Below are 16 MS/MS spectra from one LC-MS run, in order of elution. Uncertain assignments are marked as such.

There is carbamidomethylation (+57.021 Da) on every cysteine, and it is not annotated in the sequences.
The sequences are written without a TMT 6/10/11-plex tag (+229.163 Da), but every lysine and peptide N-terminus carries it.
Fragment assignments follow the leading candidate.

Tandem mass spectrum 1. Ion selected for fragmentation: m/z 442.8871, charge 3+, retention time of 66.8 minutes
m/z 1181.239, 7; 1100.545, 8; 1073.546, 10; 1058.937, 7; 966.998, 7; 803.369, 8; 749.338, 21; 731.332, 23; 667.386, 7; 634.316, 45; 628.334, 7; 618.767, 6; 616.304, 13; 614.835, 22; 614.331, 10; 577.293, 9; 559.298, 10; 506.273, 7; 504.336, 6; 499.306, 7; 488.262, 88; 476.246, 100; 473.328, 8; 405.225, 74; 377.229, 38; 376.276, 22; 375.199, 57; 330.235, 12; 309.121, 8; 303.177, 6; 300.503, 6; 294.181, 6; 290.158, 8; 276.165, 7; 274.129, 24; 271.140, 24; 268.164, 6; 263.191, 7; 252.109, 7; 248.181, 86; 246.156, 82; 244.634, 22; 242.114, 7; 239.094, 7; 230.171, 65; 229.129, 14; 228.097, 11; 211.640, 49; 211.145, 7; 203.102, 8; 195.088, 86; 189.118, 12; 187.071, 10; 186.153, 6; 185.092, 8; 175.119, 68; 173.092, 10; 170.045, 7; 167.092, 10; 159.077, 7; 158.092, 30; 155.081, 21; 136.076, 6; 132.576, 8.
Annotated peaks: nothing assigned
First choice: none found

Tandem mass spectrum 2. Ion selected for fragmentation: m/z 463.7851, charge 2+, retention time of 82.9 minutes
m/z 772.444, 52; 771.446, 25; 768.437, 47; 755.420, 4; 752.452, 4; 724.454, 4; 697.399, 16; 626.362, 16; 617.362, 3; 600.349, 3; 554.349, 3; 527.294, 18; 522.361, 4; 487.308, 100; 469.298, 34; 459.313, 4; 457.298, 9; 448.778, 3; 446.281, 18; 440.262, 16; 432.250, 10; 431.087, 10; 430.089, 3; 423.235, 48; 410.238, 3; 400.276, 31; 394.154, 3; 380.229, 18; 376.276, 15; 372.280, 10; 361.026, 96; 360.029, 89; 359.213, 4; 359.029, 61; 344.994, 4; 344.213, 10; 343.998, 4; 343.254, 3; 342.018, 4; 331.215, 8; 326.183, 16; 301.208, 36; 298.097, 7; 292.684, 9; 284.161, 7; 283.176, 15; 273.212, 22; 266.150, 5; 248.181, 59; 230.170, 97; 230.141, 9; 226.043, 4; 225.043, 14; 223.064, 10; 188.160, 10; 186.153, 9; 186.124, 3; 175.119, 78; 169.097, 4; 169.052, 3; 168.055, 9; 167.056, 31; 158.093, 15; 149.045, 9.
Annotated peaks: 175.12 = y1 +R, 440.26 = y4 +PPA, 527.29 = y5 +S, 626.36 = y6 +V, 301.21 = b1 +A, 400.28 = b2 +V, 487.31 = b3 +S, 752.45 = b6 +PPA, 158.09 = y1-NH3, 326.18 = y3-NH3, 423.24 = y4-NH3, 469.30 = b3-H2O, 273.21 = a1, 372.28 = a2, 459.31 = a3, 724.45 = a6, 266.15 = PPA internal, 284.16 = VSP internal, 230.17 = tag ion
First choice: AVSPPAR
Probability correct: 40%
Close rivals: none found

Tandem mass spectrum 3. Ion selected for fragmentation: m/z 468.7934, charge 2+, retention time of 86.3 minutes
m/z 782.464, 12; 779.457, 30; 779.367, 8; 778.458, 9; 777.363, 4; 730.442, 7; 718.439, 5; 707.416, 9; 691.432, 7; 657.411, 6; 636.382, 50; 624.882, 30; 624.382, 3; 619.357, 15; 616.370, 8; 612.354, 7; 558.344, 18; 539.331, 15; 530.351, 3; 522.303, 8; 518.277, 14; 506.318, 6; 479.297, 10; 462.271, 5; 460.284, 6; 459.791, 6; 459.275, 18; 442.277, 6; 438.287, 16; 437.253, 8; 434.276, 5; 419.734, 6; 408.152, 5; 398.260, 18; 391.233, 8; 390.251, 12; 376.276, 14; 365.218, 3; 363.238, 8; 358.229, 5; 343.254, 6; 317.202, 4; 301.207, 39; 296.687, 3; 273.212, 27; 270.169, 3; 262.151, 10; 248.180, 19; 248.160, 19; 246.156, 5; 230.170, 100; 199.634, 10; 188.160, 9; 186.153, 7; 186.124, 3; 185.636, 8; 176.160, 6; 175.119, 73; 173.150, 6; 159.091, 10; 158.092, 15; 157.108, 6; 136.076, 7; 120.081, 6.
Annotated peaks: 175.12 = y1 +R, 246.16 = y2 +A, 442.28 = y4 +PV, 539.33 = y5 +P, 270.17 = y5++, 636.38 = y6 +P, 301.21 = b1 +A, 398.26 = b2 +P, 691.43 = b5 +PPV, 157.11 = y1-H2O, 158.09 = y1-NH3, 522.30 = y5-NH3, 619.36 = y6-NH3, 273.21 = a1, 459.79 = p-H2O++, 460.28 = p-NH3++, 365.22 = PPVA internal, 391.23 = PPPV internal, 462.27 = PPPVA internal, 230.17 = tag ion
First choice: APPPVAR
Probability correct: 75%
Close rivals: none found

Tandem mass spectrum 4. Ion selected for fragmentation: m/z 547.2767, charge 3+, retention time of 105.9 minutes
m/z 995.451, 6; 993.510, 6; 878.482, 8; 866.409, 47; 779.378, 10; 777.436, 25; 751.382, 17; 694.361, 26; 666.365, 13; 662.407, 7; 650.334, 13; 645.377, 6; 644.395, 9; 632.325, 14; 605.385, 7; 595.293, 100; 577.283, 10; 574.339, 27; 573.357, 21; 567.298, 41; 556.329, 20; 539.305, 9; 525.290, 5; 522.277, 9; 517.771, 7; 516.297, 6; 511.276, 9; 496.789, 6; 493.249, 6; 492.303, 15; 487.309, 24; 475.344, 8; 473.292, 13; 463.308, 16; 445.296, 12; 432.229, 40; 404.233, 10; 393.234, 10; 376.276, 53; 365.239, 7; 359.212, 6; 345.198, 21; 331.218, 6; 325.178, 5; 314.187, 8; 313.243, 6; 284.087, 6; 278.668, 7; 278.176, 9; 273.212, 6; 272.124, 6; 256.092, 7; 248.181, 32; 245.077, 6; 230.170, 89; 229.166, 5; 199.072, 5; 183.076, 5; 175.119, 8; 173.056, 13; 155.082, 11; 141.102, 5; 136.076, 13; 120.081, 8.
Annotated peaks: nothing assigned
First choice: no confident match

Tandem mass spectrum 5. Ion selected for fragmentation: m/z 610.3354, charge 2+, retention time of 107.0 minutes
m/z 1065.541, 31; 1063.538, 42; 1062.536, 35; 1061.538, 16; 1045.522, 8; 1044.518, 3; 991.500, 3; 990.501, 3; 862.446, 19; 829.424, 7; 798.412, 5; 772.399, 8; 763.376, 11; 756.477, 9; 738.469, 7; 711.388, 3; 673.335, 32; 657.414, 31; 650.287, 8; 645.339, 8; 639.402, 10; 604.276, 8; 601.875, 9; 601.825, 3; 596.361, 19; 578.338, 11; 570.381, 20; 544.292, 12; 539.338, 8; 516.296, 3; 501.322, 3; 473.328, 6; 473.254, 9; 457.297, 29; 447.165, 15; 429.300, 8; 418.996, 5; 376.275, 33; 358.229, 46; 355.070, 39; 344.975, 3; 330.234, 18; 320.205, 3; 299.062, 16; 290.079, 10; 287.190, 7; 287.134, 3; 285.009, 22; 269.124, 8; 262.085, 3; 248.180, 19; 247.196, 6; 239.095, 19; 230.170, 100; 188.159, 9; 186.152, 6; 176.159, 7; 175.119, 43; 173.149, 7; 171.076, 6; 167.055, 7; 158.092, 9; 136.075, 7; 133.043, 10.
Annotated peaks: 175.12 = y1 +R, 650.29 = y5, 763.38 = y6 +I, 862.45 = y7 +V, 358.23 = b1 +Q, 457.30 = b2 +V, 570.38 = b3 +I, 657.41 = b4 +S, 756.48 = b5 +V, 158.09 = y1-NH3, 287.13 = y2-NH3, 447.17 = y3-NH3, 639.40 = b4-H2O, 738.47 = b5-H2O, 330.23 = a1, 429.30 = a2, 601.83 = p-NH3++, 133.04 = immonium C(cam), 230.17 = tag ion
First choice: QVISVCER
Probability correct: 99%
Close rivals: none found

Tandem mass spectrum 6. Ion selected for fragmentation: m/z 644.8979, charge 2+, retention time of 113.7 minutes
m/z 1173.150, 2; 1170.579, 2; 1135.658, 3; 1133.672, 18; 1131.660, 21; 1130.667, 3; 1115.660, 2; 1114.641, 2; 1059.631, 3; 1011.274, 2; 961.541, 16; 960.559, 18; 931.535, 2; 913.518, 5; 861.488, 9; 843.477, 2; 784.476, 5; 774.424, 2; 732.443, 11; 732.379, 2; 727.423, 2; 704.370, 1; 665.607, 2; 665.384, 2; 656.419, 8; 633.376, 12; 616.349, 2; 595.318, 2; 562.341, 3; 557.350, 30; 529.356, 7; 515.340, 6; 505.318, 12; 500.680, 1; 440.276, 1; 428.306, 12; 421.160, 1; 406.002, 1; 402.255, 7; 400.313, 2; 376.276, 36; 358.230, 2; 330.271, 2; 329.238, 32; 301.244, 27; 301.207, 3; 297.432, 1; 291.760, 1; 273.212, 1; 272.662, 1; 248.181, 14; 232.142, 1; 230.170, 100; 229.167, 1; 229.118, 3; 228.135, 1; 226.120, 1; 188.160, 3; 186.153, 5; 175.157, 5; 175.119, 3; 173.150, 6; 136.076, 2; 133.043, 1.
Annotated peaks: 376.28 = y1 +K, 505.32 = y2 +E, 732.44 = y4 +LN, 861.49 = y5 +E, 960.56 = y6 +V, 329.24 = b1 +V, 428.31 = b2 +V, 557.35 = b3 +E, 784.48 = b5 +LN, 913.52 = b6 +E, 843.48 = y5-H2O, 301.24 = a1, 400.31 = a2, 529.36 = a3, 228.14 = LN internal, 229.12 = VE internal, 230.17 = tag ion
First choice: VVELNEK
Probability correct: 30%
Close rivals: VVEINEK (30%)
The sequence fits with Ile and with Leu.

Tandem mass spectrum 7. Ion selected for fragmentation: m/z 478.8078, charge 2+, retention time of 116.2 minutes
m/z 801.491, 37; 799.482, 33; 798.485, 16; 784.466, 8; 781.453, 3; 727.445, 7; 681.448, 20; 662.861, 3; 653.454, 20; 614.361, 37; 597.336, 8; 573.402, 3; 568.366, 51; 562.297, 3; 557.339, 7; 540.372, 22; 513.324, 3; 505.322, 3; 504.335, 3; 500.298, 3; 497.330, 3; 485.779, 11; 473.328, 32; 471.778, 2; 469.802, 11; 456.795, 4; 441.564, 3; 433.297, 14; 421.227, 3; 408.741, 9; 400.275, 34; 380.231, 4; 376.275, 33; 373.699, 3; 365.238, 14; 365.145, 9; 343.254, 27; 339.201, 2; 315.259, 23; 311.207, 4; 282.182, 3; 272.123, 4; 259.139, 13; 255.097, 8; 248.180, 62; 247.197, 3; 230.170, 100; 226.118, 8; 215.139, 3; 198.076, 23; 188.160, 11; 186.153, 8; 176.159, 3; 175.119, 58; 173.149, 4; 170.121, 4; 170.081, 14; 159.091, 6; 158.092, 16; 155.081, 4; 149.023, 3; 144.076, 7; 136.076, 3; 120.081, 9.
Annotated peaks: 175.12 = y1 +R, 557.34 = y5, 614.36 = y6 +G, 343.25 = b1 +L, 400.28 = b2 +G, 497.33 = b3 +P, 568.37 = b4 +A, 681.45 = b5 +L, 158.09 = y1-NH3, 259.14 = y2-NH3, 597.34 = y6-NH3, 315.26 = a1, 540.37 = a4, 653.45 = a5, 469.80 = p-H2O++, 226.12 = GPA internal, 282.18 = PAL internal, 339.20 = GPAL internal, 230.17 = tag ion
First choice: LGPALTR
Probability correct: 85%
Close rivals: none found

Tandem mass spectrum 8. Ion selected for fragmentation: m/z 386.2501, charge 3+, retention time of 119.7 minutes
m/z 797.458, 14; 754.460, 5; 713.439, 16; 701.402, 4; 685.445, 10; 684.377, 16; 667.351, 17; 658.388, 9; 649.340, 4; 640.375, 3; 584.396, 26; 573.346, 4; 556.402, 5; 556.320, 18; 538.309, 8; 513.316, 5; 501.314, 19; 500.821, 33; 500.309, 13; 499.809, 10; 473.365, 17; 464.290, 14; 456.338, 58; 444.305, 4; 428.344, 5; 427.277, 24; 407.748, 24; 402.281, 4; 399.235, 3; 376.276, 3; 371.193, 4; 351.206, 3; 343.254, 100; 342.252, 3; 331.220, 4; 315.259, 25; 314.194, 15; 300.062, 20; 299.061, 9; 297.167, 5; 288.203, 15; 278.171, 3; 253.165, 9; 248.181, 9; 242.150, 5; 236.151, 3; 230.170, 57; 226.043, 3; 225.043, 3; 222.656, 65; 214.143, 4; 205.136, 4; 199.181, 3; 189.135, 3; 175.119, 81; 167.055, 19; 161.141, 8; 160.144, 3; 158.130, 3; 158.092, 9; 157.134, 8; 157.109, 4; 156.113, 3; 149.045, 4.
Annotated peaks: 175.12 = y1 +R, 331.22 = y2 +R, 444.31 = y3 +L, 222.66 = y3++, 573.35 = y4 +E, 701.40 = y5 +Q, 351.21 = y5++, 407.75 = y6++ +L, 343.25 = b1 +L, 456.34 = b2 +L, 584.40 = b3 +Q, 713.44 = b4 +E, 157.11 = y1-H2O, 158.09 = y1-NH3, 314.19 = y2-NH3, 427.28 = y3-NH3, 214.14 = y3-NH3++, 556.32 = y4-NH3, 278.17 = y4-H2O++, 684.38 = y5-NH3, 797.46 = y6-NH3, 399.24 = y6-NH3++, 315.26 = a1, 428.34 = a2, 556.40 = a3, 685.45 = a4, 242.15 = LQ internal, 371.19 = LQE internal, 230.17 = tag ion
First choice: LLQELRR
Probability correct: 60%
Close rivals: IIQELRR (35%)
The sequence fits with Ile and with Leu.

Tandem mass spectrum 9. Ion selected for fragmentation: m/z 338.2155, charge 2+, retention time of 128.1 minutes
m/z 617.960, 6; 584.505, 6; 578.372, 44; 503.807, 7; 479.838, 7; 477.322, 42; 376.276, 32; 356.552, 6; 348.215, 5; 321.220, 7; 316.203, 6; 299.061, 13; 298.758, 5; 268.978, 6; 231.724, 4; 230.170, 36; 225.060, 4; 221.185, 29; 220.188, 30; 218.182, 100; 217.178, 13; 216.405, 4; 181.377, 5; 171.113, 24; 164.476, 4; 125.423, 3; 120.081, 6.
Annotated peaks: nothing assigned
First choice: unidentified

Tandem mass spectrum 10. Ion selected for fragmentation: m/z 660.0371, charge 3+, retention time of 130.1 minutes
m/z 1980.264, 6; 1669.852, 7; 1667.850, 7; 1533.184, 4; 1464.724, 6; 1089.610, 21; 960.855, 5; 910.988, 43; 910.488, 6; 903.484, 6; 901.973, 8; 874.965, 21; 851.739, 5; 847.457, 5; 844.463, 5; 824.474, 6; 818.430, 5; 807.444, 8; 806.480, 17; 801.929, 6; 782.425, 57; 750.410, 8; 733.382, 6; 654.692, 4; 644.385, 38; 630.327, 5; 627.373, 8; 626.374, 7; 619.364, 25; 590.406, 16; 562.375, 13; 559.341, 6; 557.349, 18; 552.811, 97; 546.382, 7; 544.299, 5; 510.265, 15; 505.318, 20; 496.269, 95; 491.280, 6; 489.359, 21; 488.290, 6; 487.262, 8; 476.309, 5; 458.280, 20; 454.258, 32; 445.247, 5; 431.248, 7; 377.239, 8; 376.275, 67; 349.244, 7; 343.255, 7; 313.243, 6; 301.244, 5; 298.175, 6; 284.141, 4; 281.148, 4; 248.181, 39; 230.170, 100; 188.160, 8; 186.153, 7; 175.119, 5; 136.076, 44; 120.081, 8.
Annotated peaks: 376.28 = y1 +K, 489.36 = y2 +I, 590.41 = y3 +T, 806.48 = y5 +SE, 1089.61 = y7 +PW, 377.24 = b1 +F, 491.28 = b2 +N, 733.38 = b4 +QN, 445.25 = b5++ +R, 630.33 = b8++ +PWS, 349.24 = a1, 120.08 = immonium F, 230.17 = tag ion
First choice: FNQNRPWSETIK
Probability correct: 95%
Close rivals: none found

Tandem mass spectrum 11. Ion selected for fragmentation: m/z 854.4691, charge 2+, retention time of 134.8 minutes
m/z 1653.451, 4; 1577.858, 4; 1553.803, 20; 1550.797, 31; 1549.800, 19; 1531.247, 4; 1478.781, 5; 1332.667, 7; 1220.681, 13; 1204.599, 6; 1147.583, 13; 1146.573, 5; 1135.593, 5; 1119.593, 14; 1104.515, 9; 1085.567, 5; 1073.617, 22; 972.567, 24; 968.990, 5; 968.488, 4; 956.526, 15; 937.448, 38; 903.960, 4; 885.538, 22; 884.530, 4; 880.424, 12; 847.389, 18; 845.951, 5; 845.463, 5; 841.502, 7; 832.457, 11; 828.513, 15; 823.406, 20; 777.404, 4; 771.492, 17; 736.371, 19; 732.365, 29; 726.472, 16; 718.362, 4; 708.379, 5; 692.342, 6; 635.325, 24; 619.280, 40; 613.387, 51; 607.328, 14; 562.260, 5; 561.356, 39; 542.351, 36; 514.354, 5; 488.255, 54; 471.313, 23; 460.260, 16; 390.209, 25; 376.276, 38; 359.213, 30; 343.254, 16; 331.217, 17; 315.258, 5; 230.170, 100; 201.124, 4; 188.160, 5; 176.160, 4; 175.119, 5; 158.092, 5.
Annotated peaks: 376.28 = y1 +K, 561.36 = y3 +GQ, 771.49 = y5 +PL, 828.51 = y6 +G, 885.54 = y7 +G, 972.57 = y8 +S, 1073.62 = y9 +T, 1220.68 = y10 +F, 359.21 = b1 +E, 488.26 = b2 +E, 635.33 = b3 +F, 736.37 = b4 +T, 823.41 = b5 +S, 880.42 = b6 +G, 937.45 = b7 +G, 1147.58 = b9 +PL, 1204.60 = b10 +G, 1332.67 = b11 +Q, 718.36 = b4-H2O, 331.22 = a1, 460.26 = a2, 607.33 = a3, 708.38 = a4, 1119.59 = a9, 845.46 = p-H2O++, 845.95 = p-NH3++, 230.17 = tag ion
First choice: EEFTSGGPLGQK
Probability correct: 99%
Close rivals: none found

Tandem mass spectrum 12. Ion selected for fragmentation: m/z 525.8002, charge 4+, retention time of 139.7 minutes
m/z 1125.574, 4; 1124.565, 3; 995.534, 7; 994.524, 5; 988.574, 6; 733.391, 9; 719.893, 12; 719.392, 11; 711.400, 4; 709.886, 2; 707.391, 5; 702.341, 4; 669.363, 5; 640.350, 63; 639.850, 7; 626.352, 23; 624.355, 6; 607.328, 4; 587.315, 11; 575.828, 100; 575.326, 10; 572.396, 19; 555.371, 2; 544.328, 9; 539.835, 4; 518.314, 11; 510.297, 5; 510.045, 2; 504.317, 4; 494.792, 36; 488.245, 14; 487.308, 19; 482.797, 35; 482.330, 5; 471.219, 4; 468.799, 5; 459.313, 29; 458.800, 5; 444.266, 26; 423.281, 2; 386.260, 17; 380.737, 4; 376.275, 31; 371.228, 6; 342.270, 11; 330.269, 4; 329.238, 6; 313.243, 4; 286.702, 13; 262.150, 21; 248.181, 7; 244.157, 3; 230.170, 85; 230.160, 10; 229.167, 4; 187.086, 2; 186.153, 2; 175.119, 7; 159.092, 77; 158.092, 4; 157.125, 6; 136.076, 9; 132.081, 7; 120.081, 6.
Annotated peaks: 376.28 = y1 +K, 329.24 = b1 +V, 444.27 = b2 +D, 607.33 = b3 +Y, 482.80 = b4++ +K, 518.31 = b5++ +A, 459.31 = y2-CH4SO, 572.40 = y3-CH4SO, 707.39 = DYKA internal, 136.08 = immonium Y, 159.09 = immonium W, 230.17 = tag ion
First choice: VDYKANEWLM(ox)K
Probability correct: 90%
Close rivals: none found

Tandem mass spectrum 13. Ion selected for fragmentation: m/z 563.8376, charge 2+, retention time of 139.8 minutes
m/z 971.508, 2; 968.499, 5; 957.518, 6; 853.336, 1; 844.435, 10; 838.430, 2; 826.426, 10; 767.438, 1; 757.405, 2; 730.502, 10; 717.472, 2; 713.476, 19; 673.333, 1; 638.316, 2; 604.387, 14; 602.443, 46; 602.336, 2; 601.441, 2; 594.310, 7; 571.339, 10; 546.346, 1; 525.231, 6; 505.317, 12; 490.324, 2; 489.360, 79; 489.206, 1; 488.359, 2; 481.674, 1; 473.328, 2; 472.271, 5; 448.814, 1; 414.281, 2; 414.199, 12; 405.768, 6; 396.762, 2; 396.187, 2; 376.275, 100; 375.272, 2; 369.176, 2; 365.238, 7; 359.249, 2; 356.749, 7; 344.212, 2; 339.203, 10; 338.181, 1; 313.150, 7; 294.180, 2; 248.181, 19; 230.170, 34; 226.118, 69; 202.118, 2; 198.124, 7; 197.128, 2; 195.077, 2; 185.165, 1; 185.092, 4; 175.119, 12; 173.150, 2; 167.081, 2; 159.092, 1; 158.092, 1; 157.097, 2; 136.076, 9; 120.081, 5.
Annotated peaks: nothing assigned
First choice: unidentified

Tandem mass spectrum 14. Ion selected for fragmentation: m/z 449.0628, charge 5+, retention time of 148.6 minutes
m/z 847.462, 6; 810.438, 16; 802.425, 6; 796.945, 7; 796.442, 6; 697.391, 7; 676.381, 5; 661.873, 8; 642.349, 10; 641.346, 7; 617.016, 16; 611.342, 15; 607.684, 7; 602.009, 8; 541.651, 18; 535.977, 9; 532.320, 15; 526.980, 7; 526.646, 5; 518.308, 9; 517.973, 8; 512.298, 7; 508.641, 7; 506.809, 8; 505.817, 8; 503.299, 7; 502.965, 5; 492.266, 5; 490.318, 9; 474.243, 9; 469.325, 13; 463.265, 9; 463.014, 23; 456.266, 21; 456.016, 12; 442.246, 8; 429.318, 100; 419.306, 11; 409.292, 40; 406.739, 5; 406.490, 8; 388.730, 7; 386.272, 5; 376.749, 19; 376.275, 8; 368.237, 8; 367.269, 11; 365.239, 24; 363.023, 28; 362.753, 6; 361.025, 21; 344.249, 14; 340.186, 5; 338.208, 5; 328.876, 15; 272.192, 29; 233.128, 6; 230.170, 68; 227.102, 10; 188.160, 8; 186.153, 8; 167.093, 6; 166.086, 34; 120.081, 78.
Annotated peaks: nothing assigned
First choice: unknown

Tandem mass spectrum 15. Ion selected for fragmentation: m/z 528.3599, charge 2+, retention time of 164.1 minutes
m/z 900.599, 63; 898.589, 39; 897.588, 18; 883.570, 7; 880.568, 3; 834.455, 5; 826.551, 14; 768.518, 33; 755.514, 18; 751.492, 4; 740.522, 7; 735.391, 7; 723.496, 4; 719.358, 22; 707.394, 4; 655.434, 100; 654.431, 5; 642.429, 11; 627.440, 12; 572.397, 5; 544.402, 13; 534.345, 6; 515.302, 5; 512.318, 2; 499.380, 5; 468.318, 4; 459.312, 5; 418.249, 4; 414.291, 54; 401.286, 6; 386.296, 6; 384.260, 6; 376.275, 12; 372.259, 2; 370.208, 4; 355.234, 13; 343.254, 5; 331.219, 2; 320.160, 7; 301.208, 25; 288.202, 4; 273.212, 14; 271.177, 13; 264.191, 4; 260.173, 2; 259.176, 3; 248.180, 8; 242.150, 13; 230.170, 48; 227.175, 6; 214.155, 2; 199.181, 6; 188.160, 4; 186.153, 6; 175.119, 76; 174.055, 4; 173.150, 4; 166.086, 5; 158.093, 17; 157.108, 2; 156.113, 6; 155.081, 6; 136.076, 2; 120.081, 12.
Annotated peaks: 175.12 = y1 +R, 288.20 = y2 +L, 401.29 = y3 +L, 642.43 = y5 +LQ, 755.51 = y6 +L, 301.21 = b1 +A, 414.29 = b2 +L, 655.43 = b4 +LQ, 768.52 = b5 +L, 157.11 = y1-H2O, 158.09 = y1-NH3, 271.18 = y2-NH3, 384.26 = y3-NH3, 512.32 = y4-NH3, 751.49 = b5-NH3, 273.21 = a1, 386.30 = a2, 499.38 = a3, 627.44 = a4, 740.52 = a5, 199.18 = LL-CO internal, 214.16 = LQ-CO internal, 227.18 = LL internal, 242.15 = LQ internal, 355.23 = LLQ internal, 468.32 = LLQL internal, 230.17 = tag ion
First choice: ALLQLLR
Probability correct: 65%
Close rivals: none found

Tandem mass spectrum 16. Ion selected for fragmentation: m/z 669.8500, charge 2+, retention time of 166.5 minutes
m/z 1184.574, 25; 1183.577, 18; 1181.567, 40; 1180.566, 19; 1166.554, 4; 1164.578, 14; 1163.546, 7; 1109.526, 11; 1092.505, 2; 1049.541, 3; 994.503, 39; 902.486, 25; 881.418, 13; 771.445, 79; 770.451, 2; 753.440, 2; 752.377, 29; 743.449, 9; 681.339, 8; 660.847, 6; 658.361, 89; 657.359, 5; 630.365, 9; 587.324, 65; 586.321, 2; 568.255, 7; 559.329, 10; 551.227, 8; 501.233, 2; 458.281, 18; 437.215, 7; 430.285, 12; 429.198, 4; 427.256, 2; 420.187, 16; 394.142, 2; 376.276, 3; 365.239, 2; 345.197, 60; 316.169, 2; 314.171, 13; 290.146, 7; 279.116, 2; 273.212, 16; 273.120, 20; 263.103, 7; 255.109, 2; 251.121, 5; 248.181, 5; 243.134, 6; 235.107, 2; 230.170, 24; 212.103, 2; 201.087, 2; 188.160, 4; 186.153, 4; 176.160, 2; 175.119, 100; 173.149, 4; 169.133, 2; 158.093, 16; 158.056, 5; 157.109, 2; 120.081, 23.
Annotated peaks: 175.12 = y1 +R, 290.15 = y2 +D, 437.22 = y3 +F, 568.26 = y4 +M, 681.34 = y5 +L, 752.38 = y6 +A, 881.42 = y7 +E, 994.50 = y8 +L, 345.20 = b1 +D, 458.28 = b2 +L, 587.32 = b3 +E, 658.36 = b4 +A, 771.45 = b5 +L, 902.49 = b6 +M, 1164.58 = b8 +FD, 157.11 = y1-H2O, 158.09 = y1-NH3, 273.12 = y2-NH3, 420.19 = y3-NH3, 551.23 = y4-NH3, 753.44 = b5-H2O, 430.29 = a2, 559.33 = a3, 630.37 = a4, 743.45 = a5, 660.85 = p-H2O++, 201.09 = EA internal, 235.11 = FD-CO internal, 243.13 = LE internal, 251.12 = MF-CO internal, 263.10 = FD internal, 279.12 = MF internal, 314.17 = LEA internal, 316.17 = ALM internal, 394.14 = MFD internal, 427.26 = LEAL internal, 120.08 = immonium F, 230.17 = tag ion
First choice: DLEALMFDR
Probability correct: 99%
Close rivals: none found

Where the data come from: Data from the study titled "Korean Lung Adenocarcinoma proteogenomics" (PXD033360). The sample analysed here came from Homo sapiens. Conditions of this sample: material: lung tissue; clinical group: never-smoker lung adenocarcinoma without EGFR or ALK alteration; extract: tryptic peptides, high-pH reversed-phase fraction, global proteome; fraction: 13. The protein sample was treated with trypsin for digestion. Fragmentation: HCD; instrument: Q Exactive.